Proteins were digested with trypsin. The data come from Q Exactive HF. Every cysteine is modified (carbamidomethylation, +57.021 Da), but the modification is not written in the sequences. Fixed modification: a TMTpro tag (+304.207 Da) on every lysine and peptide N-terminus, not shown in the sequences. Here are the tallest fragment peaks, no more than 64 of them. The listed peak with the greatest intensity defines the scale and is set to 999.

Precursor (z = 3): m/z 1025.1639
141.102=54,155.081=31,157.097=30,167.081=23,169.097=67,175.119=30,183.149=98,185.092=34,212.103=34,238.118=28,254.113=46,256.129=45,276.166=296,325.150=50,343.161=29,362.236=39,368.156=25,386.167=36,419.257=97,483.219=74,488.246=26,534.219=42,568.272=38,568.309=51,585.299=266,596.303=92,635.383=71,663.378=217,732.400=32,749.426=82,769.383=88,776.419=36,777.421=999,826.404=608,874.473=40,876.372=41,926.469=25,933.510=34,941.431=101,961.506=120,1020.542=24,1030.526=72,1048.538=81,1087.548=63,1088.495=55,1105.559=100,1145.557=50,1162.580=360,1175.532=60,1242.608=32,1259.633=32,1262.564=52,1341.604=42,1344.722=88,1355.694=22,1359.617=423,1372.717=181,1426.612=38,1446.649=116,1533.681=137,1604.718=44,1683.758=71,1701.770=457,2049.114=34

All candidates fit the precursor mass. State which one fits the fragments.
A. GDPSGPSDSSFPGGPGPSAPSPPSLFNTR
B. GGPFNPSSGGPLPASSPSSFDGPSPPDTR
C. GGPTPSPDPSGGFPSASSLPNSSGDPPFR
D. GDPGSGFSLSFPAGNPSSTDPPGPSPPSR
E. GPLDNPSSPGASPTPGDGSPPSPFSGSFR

GGPFNPSSGGPLPASSPSSFDGPSPPDTR, candidate B. Matched b and y fragment ions: 3 for A, 26 for B, 4 for C, 2 for D and 3 for E.

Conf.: confident, 99%
Interpreted peaks: int(PA-CO) at 141.102, int(GP) at 155.081, int(PS-CO) at 157.097, int(PS-H2O) at 167.081, int(PA) at 169.097, y(1) at 175.119, int(PS) at 185.092, int(NP) at 212.103, int(PAS-H2O) at 238.118, int(PAS) at 256.129, y(2) at 276.166, int(PASS) at 343.161, b(1) at 362.236, int(NPSS) at 386.167, b(2) at 419.257, int(PSSGGP) at 483.219, y(4) at 488.246, int(PSSFD) at 534.219, y(5)-NH3 at 568.272, y(5) at 585.299, a(4) at 635.383, b(4) at 663.378, a(5) at 749.426, y(7) at 769.383, b(5) at 777.421, y(8) at 826.404, b(6) at 874.473, a(7) at 933.510, y(9) at 941.431, b(7) at 961.506, a(8) at 1020.542, b(8)-H2O at 1030.526, b(8) at 1048.538, b(9)-H2O at 1087.548, y(10) at 1088.495, b(9) at 1105.559, b(10)-NH3 at 1145.557, b(10) at 1162.580, y(11) at 1175.532, b(11)-NH3 at 1242.608, b(11) at 1259.633, y(12) at 1262.564, y(13)-H2O at 1341.604, a(12) at 1344.722, b(12)-NH3 at 1355.694, y(13) at 1359.617, b(12) at 1372.717, y(14) at 1446.649, y(15) at 1533.681, y(16) at 1604.718, y(17)-H2O at 1683.758, y(17) at 1701.770